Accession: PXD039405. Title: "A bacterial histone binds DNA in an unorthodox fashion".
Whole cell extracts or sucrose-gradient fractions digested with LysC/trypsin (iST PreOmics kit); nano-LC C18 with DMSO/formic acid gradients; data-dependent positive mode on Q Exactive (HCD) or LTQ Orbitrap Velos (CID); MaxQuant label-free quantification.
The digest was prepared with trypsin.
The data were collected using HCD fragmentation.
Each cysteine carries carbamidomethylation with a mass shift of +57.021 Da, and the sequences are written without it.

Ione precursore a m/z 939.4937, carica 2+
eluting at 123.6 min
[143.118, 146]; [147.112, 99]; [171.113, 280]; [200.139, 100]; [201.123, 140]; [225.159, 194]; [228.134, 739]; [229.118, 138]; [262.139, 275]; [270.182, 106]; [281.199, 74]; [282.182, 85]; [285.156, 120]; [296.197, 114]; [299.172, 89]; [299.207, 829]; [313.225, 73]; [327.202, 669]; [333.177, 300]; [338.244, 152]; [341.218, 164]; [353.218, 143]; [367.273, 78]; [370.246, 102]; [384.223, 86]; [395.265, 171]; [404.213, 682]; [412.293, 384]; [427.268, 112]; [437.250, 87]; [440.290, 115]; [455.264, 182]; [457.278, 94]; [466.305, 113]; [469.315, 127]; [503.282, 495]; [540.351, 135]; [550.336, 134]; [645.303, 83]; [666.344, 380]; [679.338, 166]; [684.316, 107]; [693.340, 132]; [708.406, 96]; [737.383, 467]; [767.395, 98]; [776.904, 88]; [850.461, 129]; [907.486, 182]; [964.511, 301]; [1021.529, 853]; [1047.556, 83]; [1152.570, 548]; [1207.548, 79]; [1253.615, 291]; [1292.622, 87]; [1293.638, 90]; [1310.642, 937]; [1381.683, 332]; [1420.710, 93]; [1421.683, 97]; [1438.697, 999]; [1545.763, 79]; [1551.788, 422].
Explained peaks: y1 = 147.11, y2 = 262.14, y3 = 333.18, y4 = 404.21, y5 = 503.28, y6 = 666.34, y7 = 737.38, y8 = 850.46, y9 = 907.49, y10 = 964.51, y11 = 1021.53, y12 = 1152.57, y13 = 1253.62, y14 = 1310.64, y15 = 1381.68, y16 = 1438.70, y17 = 1551.79, b2 = 171.11, b3 = 228.13, b4 = 327.20, b5 = 440.29, y14-H2O = 1292.62, y16-NH3 = 1421.68, y17-H2O(2+) = 767.40, b7-H2O = 550.34, b9-H2O = 708.41, a2 = 143.12, a3 = 200.14, a4 = 299.21, a5 = 412.29, internal LGV = 270.18, internal GGGI = 285.16, internal LGAG = 299.17, internal VLGA = 341.22
Leading candidate: GLGVLGAGTMGGGIAYVAADK
P(correct): 99%
Competing matches: none in contention
Elemental formula: C82H136N22O26S; Calculated monoisotopic mass: 1876.9717 Da; Matched intensity: 78%; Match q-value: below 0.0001; Protein: enoyl-CoA hydratase (B9G79_09875, A0A1Z3N8R3); Order taken from the database: G1-L2